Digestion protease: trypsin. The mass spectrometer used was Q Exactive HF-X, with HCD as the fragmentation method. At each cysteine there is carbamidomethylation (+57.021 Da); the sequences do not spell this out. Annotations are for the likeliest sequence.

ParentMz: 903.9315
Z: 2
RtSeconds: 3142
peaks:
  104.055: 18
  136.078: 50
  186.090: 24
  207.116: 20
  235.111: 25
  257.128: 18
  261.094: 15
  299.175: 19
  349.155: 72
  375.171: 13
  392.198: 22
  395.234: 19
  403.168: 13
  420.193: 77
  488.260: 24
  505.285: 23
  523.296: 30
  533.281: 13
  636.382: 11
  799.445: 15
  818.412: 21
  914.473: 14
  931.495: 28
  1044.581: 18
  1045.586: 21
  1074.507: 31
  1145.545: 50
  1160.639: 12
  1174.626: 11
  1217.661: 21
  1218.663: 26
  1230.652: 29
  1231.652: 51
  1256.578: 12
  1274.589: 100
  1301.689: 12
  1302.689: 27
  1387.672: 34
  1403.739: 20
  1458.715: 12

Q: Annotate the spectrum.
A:
- 395.234: y_3
- 523.296: y_4
- 636.382: y_5
- 799.445: y_6
- 914.473: y_7
- 1074.507: y_8
- 1145.545: y_9
- 1274.589: y_10
- 1387.672: y_11
- 1458.715: y_12
- 235.111: b_2
- 349.155: b_3
- 420.193: b_4
- 533.281: b_5
- 505.285: y_4-H2O
- 1256.578: y_10-H2O
- 403.168: b_4-NH3
- 207.116: a_2
- 392.198: a_4
- 186.090: int(AN)
- 257.128: int(ANA)
- 299.175: int(NAI)
- 136.078: Imm-Y

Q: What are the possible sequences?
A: YANAIEACDYIQTFK, 99%
Apparently also in the isolation window: AAMETAGEIINSAELER/2 at m/z 902.95, with y_7 818.412, y_8 931.495, y_9 1044.581, y_11 1230.652, y_12 1301.689